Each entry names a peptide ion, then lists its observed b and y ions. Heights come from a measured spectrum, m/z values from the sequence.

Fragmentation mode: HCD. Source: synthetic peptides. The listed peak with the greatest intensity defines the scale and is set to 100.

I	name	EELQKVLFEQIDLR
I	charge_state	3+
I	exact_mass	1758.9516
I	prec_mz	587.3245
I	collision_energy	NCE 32
# M/Z | Abund | assignment
175.119 | 12 | y(1)
258.661 | 2 | y(4)^2+
259.092 | 16 | b(2)
288.203 | 100 | y(2)
372.177 | 2 | b(3)
387.211 | 1 | y(6)^2+
403.230 | 35 | y(3)
460.745 | 1 | y(7)^2+
500.235 | 2 | b(4)
516.314 | 34 | y(4)
630.869 | 10 | y(10)^2+
644.373 | 51 | y(5)
694.898 | 2 | y(11)^2+
727.398 | 9 | b(6)
751.440 | 4 | y(12)^2+
773.415 | 39 | y(6)
840.483 | 5 | b(7)
920.484 | 27 | y(7)
987.551 | 2 | b(8)
1033.568 | 16 | y(8)
1116.594 | 2 | b(9)
1132.636 | 8 | y(9)
1260.731 | 3 | y(10)

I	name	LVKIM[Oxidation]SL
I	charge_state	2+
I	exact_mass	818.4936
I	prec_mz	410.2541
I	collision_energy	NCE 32
# M/Z | Abund | assignment
132.102 | 22 | y(1)
213.160 | 20 | b(2)
219.134 | 23 | y(2)
301.191 | 2 | b(5)^2+
341.255 | 15 | b(3)
366.169 | 38 | y(3)
454.339 | 13 | b(4)
479.253 | 15 | y(4)
601.374 | 6 | b(5)
607.348 | 100 | y(5)
688.406 | 14 | b(6)
706.417 | 61 | y(6)

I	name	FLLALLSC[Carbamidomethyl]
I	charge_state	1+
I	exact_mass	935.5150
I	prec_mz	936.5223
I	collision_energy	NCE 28
# M/Z | Abund | assignment
179.048 | 8 | y(1)
261.160 | 22 | b(2)
266.081 | 31 | y(2)
374.244 | 41 | b(3)
379.165 | 12 | y(3)
445.281 | 100 | b(4)
492.249 | 8 | y(4)
558.365 | 92 | b(5)
563.286 | 6 | y(5)
671.449 | 26 | b(6)
758.481 | 4 | b(7)

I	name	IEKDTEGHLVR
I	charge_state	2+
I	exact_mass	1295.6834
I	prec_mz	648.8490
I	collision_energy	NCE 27
# M/Z | Abund | assignment
175.119 | 9 | y(1)
243.134 | 13 | b(2)
274.187 | 5 | y(2)
387.271 | 5 | y(3)
486.256 | 11 | b(4)
524.330 | 4 | y(4)
527.786 | 100 | y(9)^2+
581.352 | 14 | y(5)
587.304 | 4 | b(5)
592.307 | 34 | y(10)^2+
710.394 | 7 | y(6)
716.346 | 5 | b(6)
811.442 | 21 | y(7)
926.469 | 44 | y(8)
1023.511 | 3 | b(9)
1054.564 | 19 | y(9)
1122.579 | 7 | b(10)
1183.607 | 4 | y(10)

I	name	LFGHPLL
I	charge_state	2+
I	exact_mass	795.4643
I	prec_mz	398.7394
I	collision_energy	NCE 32
# M/Z | Abund | assignment
132.102 | 8 | y(1)
245.186 | 17 | y(2)
261.160 | 6 | b(2)
342.239 | 100 | y(3)
455.240 | 9 | b(4)
479.298 | 10 | y(4)
536.319 | 22 | y(5)
552.293 | 18 | b(5)
665.377 | 3 | b(6)
683.388 | 36 | y(6)

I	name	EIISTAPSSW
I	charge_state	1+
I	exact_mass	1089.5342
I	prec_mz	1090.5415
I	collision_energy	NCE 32
# M/Z | Abund | assignment
205.097 | 18 | y(1)
243.134 | 32 | b(2)
292.129 | 41 | y(2)
356.218 | 15 | b(3)
379.161 | 10 | y(3)
443.250 | 3 | b(4)
476.214 | 100 | y(4)
547.251 | 19 | y(5)
615.335 | 2 | b(6)

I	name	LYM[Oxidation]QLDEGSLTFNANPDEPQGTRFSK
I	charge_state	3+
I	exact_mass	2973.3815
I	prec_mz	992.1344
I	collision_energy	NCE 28
# M/Z | Abund | assignment
147.113 | 7 | y(1)
277.155 | 24 | b(2)
381.213 | 6 | y(3)
424.190 | 32 | b(3)
460.751 | 20 | y(8)^2+
525.272 | 11 | y(9)^2+
537.314 | 7 | y(4)
552.249 | 23 | b(4)
631.312 | 46 | y(11)^2+
665.333 | 12 | b(5)
695.383 | 14 | y(6)
780.360 | 7 | b(6)
854.408 | 23 | y(15)^2+
904.932 | 16 | y(16)^2+
920.495 | 97 | y(8)
961.474 | 12 | y(17)^2+
1033.500 | 40 | y(19)^2+
1049.537 | 47 | y(9)
1098.022 | 27 | y(20)^2+
1155.535 | 60 | y(21)^2+
1164.564 | 12 | y(10)
1212.077 | 29 | y(22)^2+
1261.617 | 100 | y(11)
1267.588 | 29 | b(11)
1276.107 | 21 | y(23)^2+
1349.624 | 15 | y(24)^2+
1375.660 | 35 | y(12)
1446.697 | 14 | y(13)
1560.740 | 14 | y(14)
1707.808 | 7 | y(15)

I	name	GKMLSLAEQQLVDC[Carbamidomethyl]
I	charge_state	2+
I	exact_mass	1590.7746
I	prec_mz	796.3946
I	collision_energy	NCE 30
# M/Z | Abund | assignment
179.048 | 54 | y(1)
186.124 | 9 | b(2)
294.075 | 100 | y(2)
317.164 | 3 | b(3)
351.204 | 2 | b(7)^2+
393.144 | 17 | y(3)
430.248 | 11 | b(4)
506.228 | 7 | y(4)
517.280 | 5 | b(5)
543.784 | 6 | b(10)^2+
600.326 | 3 | b(11)^2+
630.364 | 11 | b(6)
634.286 | 3 | y(5)
701.401 | 12 | b(7)
762.345 | 3 | y(6)
830.444 | 10 | b(8)
958.503 | 9 | b(9)
962.425 | 2 | y(8)
1086.561 | 19 | b(10)
1199.645 | 22 | b(11)
1298.714 | 24 | b(12)
1413.741 | 7 | b(13)

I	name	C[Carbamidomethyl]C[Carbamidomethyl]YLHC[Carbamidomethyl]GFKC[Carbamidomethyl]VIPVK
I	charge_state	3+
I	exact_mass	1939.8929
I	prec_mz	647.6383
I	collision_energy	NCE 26
# M/Z | Abund | assignment
147.113 | 38 | y(1)
321.069 | 25 | b(2)
343.234 | 59 | y(3)
484.132 | 16 | b(3)
604.320 | 16 | y(10)^2+
672.849 | 46 | y(11)^2+
715.417 | 8 | y(6)
729.391 | 27 | y(12)^2+
743.298 | 16 | b(11)^2+
799.840 | 22 | b(12)^2+
810.923 | 100 | y(13)^2+
848.367 | 12 | b(13)^2+
890.938 | 28 | y(14)^2+
897.901 | 38 | b(14)^2+
1098.395 | 11 | b(8)